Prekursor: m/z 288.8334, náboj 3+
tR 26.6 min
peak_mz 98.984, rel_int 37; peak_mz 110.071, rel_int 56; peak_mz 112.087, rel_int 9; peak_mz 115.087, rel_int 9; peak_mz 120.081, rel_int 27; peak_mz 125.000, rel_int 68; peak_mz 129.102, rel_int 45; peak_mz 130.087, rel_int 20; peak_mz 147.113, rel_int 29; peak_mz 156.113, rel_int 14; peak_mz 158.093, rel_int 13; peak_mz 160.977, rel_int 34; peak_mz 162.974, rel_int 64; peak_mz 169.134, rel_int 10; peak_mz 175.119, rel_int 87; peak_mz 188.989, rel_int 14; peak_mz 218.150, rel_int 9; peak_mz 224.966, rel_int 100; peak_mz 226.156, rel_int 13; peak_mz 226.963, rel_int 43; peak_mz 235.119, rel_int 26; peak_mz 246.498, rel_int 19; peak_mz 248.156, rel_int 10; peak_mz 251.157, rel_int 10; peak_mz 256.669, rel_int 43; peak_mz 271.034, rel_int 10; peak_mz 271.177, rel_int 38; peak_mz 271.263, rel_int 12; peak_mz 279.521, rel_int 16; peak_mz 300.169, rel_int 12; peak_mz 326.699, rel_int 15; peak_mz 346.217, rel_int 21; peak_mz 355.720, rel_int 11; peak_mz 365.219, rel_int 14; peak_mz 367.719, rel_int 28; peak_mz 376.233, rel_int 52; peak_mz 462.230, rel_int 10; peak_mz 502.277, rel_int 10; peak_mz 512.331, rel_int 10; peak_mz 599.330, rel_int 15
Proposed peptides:
* KHPHFAK, near certain, 99%
Modified residues: none; Chemical formula: C41H61N13O8; Monoisotopic mass: 863.4766 Da; Precursor mass error: +2.0 ppm; Share of listed intensity explained: 22%; Bonds covered: 5 of 6; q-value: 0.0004; Precursor neutral mass: 863.478 Da; Residues the ladder does not order: K1-H2
Ion assignments:
110.07 → immonium H
129.10 → y1-18
147.11 → y1
120.08 → immonium F
130.09 → y1-17
599.33 → y5
365.22 → y3
300.17 → y5^2
502.28 → y4
218.15 → y2

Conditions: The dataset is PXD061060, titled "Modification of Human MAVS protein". This sample is of Homo sapiens origin. The study maps succination sites on the human MAVS protein. MAVS was expressed in HEK293 cells, immunoprecipitated, gel-purified and digested with trypsin for LC-MS/MS identification of modified residues. Sample conditions: strain: HEK293; material: immunoprecipitated MAVS protein gel band; genotype: MAVS overexpression (plasmid transfection); time: 24 h after transfection; extract: MAVS immunoprecipitation, in-gel trypsin digest. The protein sample was treated with trypsin for digestion. Data were collected with HCD fragmentation on Orbitrap Exploris 480.